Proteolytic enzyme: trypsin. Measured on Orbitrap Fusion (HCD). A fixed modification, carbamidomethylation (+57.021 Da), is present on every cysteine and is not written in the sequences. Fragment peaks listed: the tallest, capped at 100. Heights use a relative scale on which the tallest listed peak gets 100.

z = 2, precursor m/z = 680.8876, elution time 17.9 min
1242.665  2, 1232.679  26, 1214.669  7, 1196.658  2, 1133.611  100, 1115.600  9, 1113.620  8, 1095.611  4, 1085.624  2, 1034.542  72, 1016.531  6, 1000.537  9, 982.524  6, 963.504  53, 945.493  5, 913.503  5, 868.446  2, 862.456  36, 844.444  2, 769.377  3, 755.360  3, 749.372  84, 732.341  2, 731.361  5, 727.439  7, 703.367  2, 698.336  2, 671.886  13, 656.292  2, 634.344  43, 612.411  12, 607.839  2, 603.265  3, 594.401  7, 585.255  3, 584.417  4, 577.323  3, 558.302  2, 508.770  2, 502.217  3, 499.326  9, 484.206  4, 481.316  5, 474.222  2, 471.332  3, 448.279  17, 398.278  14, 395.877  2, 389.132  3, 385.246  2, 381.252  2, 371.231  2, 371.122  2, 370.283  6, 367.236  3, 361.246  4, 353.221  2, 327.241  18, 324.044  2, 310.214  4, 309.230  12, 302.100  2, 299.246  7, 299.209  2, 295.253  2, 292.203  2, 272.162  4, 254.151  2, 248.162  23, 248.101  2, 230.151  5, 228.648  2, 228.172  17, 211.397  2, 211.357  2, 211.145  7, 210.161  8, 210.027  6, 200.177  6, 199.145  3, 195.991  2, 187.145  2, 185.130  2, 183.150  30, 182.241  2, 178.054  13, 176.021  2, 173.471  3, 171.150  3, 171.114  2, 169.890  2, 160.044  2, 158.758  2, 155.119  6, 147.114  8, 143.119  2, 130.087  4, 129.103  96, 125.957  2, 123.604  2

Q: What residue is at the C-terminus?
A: Lysine, written K.

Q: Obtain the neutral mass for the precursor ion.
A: Neutral mass: 1359.761 Da; formula: (m/z − 1.00728) × 2.

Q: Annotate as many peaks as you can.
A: y1 = 147.114, y2 = 248.162, y3 = 361.246, y4 = 448.279, y5 = 577.323, y6 = 634.344, y7 = 749.372, y8 = 862.456, y9 = 963.504, y10 = 1034.542, y11 = 1133.611, y12 = 1232.679, b2 = 228.172, b3 = 327.241, b4 = 398.278, b5 = 499.326, b6 = 612.411, b7 = 727.439, b9 = 913.503, b10 = 1000.537, b11 = 1113.620, b12 = 1214.669, b12 2+ = 607.839, y1-H2O = 129.103, y1-NH3 = 130.087, y2-H2O = 230.151, y7-H2O = 731.361, y7-NH3 = 732.341, y8-H2O = 844.444, y9-H2O = 945.493, y10-H2O = 1016.531, y10-H2O 2+ = 508.770, y11-H2O = 1115.600, y11-H2O 2+ = 558.302, b2-H2O = 210.161, b2-NH3 = 211.145, b3-H2O = 309.230, b3-NH3 = 310.214, b4-NH3 = 381.252, b5-H2O = 481.316, b6-H2O = 594.401, b10-H2O = 982.524, b11-H2O = 1095.611, b12-H2O = 1196.658, a2 = 200.177, a3 = 299.246, a4 = 370.283, a5 = 471.332, a6 = 584.417, a11 = 1085.624, precursor-H2O 2+ = 671.886, internal-VA-CO = 143.119, internal-VA = 171.114, internal-VV-CO = 171.150, internal-VV = 199.145, internal-VAT-H2O = 254.151, internal-VAT = 272.162, internal-N(deam)GE = 302.100, internal-VVAT = 371.231, internal-VATI = 385.246, internal-N(deam)GES = 389.132

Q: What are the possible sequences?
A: KVVATIN(deam)GESITK (confidence 99%)

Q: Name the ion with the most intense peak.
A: That peak, m/z 1133.611, is y11: the last 11 residues (VATINGESITK), charge 1+.

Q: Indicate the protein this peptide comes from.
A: peptidylprolyl isomerase (surA, Q1PW67, Kuenenia stuttgartiensis), residues 53 to 65.

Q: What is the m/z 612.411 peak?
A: Peak m/z 612.411 -> b6: the first 6 residues (KVVATI), charge 1+.